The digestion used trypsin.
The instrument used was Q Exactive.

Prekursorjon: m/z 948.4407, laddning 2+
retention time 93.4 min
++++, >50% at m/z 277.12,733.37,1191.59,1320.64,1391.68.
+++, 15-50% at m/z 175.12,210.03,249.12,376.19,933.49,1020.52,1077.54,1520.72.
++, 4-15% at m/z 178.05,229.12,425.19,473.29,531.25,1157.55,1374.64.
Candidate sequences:
1. FEVEAENGSTVMENAIR (almost certain)
Modifications: none
Elemental formula: C79H126N22O30S
Error: -3.3 ppm
Explained intensity: 86%
Backbone bonds with an ion: 11 of 16
Measured neutral mass: 1894.867 Da
Order taken from the database: F1-E2, T10-V11, M12-E13, N14-I16
Peak identities:
* 175.12 = y1
* 229.12 = int(EV)
* 249.12 = a2
* 277.12 = b2
* 376.19 = b3
* 473.29 = y4
* 733.37 = y6
* 933.49 = y8
* 1020.52 = y9
* 1077.54 = y10
* 1191.59 = y11
* 1320.64 = y12
* 1374.64 = y13-NH3
* 1391.68 = y13
* 1520.72 = y14